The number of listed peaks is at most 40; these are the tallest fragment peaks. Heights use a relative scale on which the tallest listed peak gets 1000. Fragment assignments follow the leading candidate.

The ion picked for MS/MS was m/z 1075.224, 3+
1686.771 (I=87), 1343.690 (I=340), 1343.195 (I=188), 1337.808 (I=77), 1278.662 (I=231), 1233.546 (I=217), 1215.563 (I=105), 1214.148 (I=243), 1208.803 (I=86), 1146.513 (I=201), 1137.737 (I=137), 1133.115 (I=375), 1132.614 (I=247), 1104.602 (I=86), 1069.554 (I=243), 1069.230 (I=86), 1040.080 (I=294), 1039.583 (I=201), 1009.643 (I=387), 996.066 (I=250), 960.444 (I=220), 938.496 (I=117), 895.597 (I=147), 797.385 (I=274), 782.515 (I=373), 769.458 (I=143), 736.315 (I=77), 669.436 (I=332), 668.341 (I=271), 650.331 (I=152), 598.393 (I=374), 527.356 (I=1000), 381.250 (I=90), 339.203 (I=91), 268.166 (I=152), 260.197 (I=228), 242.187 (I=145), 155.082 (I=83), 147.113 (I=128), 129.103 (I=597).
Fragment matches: y1 +K at 147.113 | y2 +L at 260.197 | y5 +PGI at 527.356 | y6 +A at 598.393 | y7 +A at 669.436 | y8 +L at 782.515 | y9 +I at 895.597 | y10 +N at 1009.643 | y11 +K at 1137.737 | y13 +EA at 1337.808 | y15++ +AE at 769.458 | y19++ at 996.066 | y20++ +S at 1039.583 | y22++ +GE at 1132.614 | y23++ +Y at 1214.148 | y24++ +E at 1278.662 | y25++ +E at 1343.195 | y26+++ +K at 938.496 | b5 at 668.341 | b6 +E at 797.385 | b7 +Y at 960.444 | b9 +GE at 1146.513 | b10 +S at 1233.546 | b14 at 1686.771 | y1-H2O at 129.103 | y2-H2O at 242.187 | b5-H2O at 650.331 | precursor-H2O+++ at 1069.230 | precursor-NH3+++ at 1069.554 | internal PG at 155.082 | internal PGI at 268.166 | internal PLQ at 339.203 | internal PGIL at 381.250 | y20++ iso1 at 1040.080 | y22++ iso1 at 1133.115 | y25++ iso1 at 1343.690
Sequence: [Gln->pyro-Glu]-QWLKEEYGESPLQDAEEAKNILAAPGILK
How sure: very high, 99%
PTMs: cyclisation to pyroglutamate on the N-terminus
Elemental formula: C146H227N35O47
Explained intensity: 96%
Backbone bonds with an ion: 18 of 28
Protein's organism: Homo sapiens

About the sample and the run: Sampled organism(s): Homo sapiens. Proteins were subjected to digestion with trypsin. Fragmentation used: HCD.